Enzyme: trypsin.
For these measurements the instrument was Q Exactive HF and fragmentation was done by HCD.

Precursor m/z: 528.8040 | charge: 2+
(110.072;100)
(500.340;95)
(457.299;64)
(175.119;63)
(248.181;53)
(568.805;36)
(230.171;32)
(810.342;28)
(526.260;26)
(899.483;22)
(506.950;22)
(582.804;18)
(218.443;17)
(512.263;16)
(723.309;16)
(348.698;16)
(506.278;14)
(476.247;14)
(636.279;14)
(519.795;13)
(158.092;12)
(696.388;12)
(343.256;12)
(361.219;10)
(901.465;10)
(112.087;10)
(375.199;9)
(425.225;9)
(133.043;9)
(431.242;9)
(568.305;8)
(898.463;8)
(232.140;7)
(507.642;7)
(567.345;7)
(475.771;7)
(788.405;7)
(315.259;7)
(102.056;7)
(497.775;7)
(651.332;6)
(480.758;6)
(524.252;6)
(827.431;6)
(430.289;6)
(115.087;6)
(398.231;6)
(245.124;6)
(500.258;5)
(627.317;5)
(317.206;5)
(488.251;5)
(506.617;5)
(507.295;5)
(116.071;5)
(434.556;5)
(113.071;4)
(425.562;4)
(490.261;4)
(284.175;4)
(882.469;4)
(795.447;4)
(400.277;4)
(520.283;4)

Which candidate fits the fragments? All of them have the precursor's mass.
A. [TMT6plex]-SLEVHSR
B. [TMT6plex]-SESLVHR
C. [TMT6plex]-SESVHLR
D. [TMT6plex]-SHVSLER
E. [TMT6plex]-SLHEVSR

E, which is [TMT6plex]-SLHEVSR. Matches (b and y ions) = 6 for A, 2 for B, 2 for C, 2 for D and 11 for E.

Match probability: 99%
Peak identities: 175.119 -> y1 | 361.219 -> y3 | 490.261 -> y4 | 627.317 -> y5 | 317.206 -> b1 | 430.289 -> b2 | 567.345 -> b3 | 696.388 -> b4 | 348.698 -> b4^2 | 795.447 -> b5 | 398.231 -> b5^2 | 158.092 -> y1-NH3 | 245.124 -> y2-NH3 | 519.795 -> precursor-H2O^2 | 520.283 -> precursor-NH3^2 | 102.056 -> immonium E | 110.072 -> immonium H | 112.087 -> immonium R-NH3 | 230.171 -> cleaved tag